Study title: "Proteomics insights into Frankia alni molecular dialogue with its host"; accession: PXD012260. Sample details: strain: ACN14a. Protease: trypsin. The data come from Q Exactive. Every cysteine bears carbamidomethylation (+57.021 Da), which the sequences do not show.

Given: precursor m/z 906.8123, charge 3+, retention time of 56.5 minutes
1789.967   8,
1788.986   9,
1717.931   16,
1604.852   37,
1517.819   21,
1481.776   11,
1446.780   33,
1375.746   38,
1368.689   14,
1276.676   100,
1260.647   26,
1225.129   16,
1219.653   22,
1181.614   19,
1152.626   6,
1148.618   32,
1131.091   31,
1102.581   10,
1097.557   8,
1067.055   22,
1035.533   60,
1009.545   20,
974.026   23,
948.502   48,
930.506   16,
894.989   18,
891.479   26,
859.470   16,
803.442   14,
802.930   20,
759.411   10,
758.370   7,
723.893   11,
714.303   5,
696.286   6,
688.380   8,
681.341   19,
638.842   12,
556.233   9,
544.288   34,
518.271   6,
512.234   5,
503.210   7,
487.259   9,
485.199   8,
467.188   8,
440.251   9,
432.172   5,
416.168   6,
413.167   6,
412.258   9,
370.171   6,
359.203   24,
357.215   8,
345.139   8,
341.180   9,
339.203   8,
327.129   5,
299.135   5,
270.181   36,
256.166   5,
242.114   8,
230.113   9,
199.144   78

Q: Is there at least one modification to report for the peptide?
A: None to report.

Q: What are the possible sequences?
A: VVASTGADASAALSAAVGALSGPLHGGAPSR
How sure: very strong, 99%

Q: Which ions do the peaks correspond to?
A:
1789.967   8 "?",
1788.986   9 "y20",
1717.931   16 "y19",
1604.852   37 "y18",
1517.819   21 "y17",
1481.776   11 "?",
1446.780   33 "y16",
1375.746   38 "y15",
1368.689   14 "?",
1276.676   100 "y14",
1260.647   26 "y29++",
1225.129   16 "y28++",
1219.653   22 "y13",
1181.614   19 "y27++",
1152.626   6 "?",
1148.618   32 "y12",
1131.091   31 "y26++",
1102.581   10 "y25++",
1097.557   8 "?",
1067.055   22 "y24++",
1035.533   60 "y11",
1009.545   20 "y23++",
974.026   23 "y22++",
948.502   48 "y10",
930.506   16 "y21++",
894.989   18 "y20++",
891.479   26 "y9",
859.470   16 "y19++",
803.442   14 "?",
802.930   20 "y18++",
759.411   10 "y17++",
758.370   7 "?",
723.893   11 "y16++",
714.303   5 "?",
696.286   6 "?",
688.380   8 "y15++",
681.341   19 "y7",
638.842   12 "y14++",
556.233   9 "?",
544.288   34 "y6",
518.271   6 "y11++",
512.234   5 "?",
503.210   7 "?",
487.259   9 "y5",
485.199   8 "?",
467.188   8 "?",
440.251   9 "b5-H2O",
432.172   5 "?",
416.168   6 "?",
413.167   6 "?",
412.258   9 "?",
370.171   6 "?",
359.203   24 "y3",
357.215   8 "b4",
345.139   8 "internal TGAD",
341.180   9 "?",
339.203   8 "b4-H2O",
327.129   5 "?",
299.135   5 "?",
270.181   36 "b3",
256.166   5 "internal AAL",
242.114   8 "internal SGP",
230.113   9 "internal TGA",
199.144   78 "b2"

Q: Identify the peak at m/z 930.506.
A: The m/z 930.506 peak is y21++, meaning the last 21 residues (AALSAAVGALSGPLHGGAPSR), charge 2+.

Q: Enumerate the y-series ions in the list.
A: y3, y5, y6, y7, y9, y10, y11, y12, y13, y14, y15, y16, y17, y18, y19, y20, y21, y22, y23, y24, y25, y26, y27, y28 and y29.

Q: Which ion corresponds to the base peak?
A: That's y14 at m/z 1276.676, in other words the last 14 residues (GALSGPLHGGAPSR), charge 1+.